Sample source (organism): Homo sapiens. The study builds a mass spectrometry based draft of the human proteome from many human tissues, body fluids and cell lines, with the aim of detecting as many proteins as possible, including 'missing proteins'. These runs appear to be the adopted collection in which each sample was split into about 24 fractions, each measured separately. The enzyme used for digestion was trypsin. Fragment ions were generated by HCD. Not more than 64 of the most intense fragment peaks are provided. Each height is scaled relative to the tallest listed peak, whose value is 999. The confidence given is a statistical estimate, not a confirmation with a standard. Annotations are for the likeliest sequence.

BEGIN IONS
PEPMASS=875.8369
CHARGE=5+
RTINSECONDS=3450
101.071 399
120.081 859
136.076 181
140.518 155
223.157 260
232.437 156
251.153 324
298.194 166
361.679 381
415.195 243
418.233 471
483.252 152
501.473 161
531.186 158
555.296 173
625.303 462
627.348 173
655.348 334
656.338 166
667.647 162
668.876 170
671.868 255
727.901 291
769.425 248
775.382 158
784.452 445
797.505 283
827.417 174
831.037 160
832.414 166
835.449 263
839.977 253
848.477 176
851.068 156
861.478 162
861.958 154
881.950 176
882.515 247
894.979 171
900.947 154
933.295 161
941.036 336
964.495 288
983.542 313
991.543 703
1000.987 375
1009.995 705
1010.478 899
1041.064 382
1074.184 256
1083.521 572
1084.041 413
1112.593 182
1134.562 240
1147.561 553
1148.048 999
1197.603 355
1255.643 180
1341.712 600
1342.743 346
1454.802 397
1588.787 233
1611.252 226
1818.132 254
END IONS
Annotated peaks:
* 418.233 = y4
* 555.296 = y5
* 769.425 = y7
* 882.515 = y8
* 983.542 = y9
* 1112.593 = y10
* 1341.712 = y13
* 1454.802 = y14
* 727.901 = y14^2+
* 784.452 = y15^2+
* 848.477 = y16^2+
* 991.543 = y19^2+
* 1041.064 = y20^2+
* 251.153 = b2
* 625.303 = b6
* 361.679 = b7^2+
* 835.449 = b8
* 964.495 = b9
* 1588.787 = b14
* 1009.995 = b18^2+
* 1083.521 = b19^2+
* 1148.048 = b20^2+
* 832.414 = b22^3+
* 839.977 = y16-17^2+
* 1000.987 = b18-18^2+
* 223.157 = a2
* 415.195 = internal TGQQ
* 101.071 = Imm-Q
* 120.081 = Imm-F
Matches:
1. HISGTEPLEITC[Carbamidomethyl]IHAEETFQ[Deamidated]VTGQQIISAAETLTLHPSSK [toss-up]
2. HISGTEPLEITC[Carbamidomethyl]IHAEETFQVTGQQIISAAETLTLHPSSK with an M+1 precursor [long shot]
Deamidation and a 13C precursor both add about 1 Da.
Source protein: Alpha-catulin (CTNNAL1, Q9UBT7)
Organism: Homo sapiens
Observed mass: 4374.148 Da